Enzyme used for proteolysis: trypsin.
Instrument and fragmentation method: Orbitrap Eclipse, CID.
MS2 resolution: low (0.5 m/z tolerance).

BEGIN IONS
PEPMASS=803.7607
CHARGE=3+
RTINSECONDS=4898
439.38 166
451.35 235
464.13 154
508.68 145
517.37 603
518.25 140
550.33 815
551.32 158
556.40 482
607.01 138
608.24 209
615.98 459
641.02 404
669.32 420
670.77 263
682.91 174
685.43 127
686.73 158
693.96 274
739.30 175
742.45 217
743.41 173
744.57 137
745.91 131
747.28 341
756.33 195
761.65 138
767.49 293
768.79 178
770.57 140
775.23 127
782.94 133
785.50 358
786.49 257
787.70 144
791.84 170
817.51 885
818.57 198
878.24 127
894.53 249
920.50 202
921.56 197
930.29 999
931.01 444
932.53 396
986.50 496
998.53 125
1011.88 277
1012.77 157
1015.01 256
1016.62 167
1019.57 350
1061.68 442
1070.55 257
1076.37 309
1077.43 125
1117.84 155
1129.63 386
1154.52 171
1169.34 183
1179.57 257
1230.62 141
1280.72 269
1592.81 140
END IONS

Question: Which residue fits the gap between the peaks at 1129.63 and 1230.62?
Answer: Here the gap is 100.99, a match for threonine (T) with its residue mass of 101.05.

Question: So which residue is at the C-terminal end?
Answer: Arginine [R].

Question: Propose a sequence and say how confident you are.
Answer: (+304.21)-LVPEDGTLTC(+57.02)SDPGIYVLR (prob. 99%)

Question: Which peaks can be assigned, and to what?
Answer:
mz,ion
517.37,b2
518.25,b2 13C
550.33,y4
551.32,y4 13C
607.01,b9-H2O^2
615.98,b9^2
641.02,y11^2
767.49,y14-H2O^2
817.51,y7
818.57,y7 13C
930.29,b15^2
932.53,y8
998.53,b7-H2O
1011.88,b16^2
1016.62,b7
1019.57,y9
1061.68,b17^2
1129.63,b8
1179.57,y10
1230.62,b9
1280.72,y11
1592.81,b12

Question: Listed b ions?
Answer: b2, b7, b8, b9, b12, b15, b16 and b17.

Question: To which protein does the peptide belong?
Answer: SEC14-like protein 2 (SEC14L2, O76054), residues 346 to 364.